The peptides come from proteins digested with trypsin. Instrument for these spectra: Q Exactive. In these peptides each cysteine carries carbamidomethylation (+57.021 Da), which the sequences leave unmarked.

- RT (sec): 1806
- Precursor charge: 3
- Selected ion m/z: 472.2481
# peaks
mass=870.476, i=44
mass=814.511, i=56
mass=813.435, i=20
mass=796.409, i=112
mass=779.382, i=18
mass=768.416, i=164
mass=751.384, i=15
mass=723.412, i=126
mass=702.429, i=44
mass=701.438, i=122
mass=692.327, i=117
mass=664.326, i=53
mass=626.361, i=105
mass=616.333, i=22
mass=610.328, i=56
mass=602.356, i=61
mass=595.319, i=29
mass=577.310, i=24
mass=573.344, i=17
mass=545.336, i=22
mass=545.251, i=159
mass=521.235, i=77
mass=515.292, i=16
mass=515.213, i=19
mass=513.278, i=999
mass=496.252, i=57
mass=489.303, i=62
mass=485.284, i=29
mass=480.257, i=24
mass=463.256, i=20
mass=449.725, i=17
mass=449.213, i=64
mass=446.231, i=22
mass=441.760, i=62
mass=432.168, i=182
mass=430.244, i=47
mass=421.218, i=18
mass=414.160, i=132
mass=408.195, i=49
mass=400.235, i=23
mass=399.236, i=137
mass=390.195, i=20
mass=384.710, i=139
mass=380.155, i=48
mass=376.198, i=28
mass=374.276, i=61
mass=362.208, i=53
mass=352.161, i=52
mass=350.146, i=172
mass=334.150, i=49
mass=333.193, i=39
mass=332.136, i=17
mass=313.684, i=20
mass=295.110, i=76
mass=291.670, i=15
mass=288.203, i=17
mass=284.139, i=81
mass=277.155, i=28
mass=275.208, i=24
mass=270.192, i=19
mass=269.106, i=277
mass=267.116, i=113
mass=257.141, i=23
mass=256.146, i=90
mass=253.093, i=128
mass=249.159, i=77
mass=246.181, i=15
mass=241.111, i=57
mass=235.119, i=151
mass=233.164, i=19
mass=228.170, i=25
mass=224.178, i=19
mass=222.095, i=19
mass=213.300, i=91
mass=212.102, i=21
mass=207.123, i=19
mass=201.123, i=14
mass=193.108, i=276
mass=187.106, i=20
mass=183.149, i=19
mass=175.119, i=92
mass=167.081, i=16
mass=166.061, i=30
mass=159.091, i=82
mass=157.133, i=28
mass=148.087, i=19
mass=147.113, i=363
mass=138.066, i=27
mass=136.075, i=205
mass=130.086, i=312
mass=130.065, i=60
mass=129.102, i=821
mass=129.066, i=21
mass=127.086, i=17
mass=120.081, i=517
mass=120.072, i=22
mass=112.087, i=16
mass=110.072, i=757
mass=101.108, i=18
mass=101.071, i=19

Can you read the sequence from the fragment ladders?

Precursor (3+) at m/z 472.2481: neutral mass 1413.722 Da.

y ladder, starting at 19.018 for water plus a proton, read from the C-terminus:
y1 147.113: +128.095 = K
y2 275.208: +128.095 = K
y3 374.276: +99.068 = V
y4 489.303: +115.027 = D
y5 626.361: +137.058 = H
y6 723.412: +97.051 = P
y7 870.476: +147.064 = F
Last y -> MH+ (whole peptide): 544.25 = a gap of unknown composition

b fragments, read from the N-terminus, starting with one proton (1.007):
b2 269.106: +268.099 = a mass that would fit H + M
b3 432.168: +163.062 = Y
b4 545.251: +113.083 = L/I
b5 692.327: +147.076 = F

Sequence with mass gaps: [268.099]YLFPHDVKK. Leu and Ile weigh the same, so both are written L.

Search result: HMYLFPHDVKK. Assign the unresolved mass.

268.099: HM, 268.099 by calculation
The whole peptide comes to 1413.723 Da, against 1413.722 measured.

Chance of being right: 0.99
Peak labels:
- 101.108: immonium K
- 110.072: immonium H
- 120.081: immonium F
- 129.102: y1-H2O+
- 130.086: y1-NH3+
- 136.075: immonium Y
- 147.113: y1+
- 241.111: a2+
- 269.106: b2+
- 275.208: y2+
- 313.684: y5++
- 350.146: int PHD
- 352.161: int HDV
- 362.208: y6++
- 374.276: y3+
- 408.195: int MYL
- 414.160: b3-H2O+
- 432.168: b3+
- 449.213: int PHDV
- 480.257: int HDVK
- 489.303: y4+
- 521.235: b8++
- 545.251: b4+
- 577.310: int PHDVK
- 626.361: y5+
- 664.326: a5+
- 692.327: b5+
- 723.412: y6+
- 870.476: y7+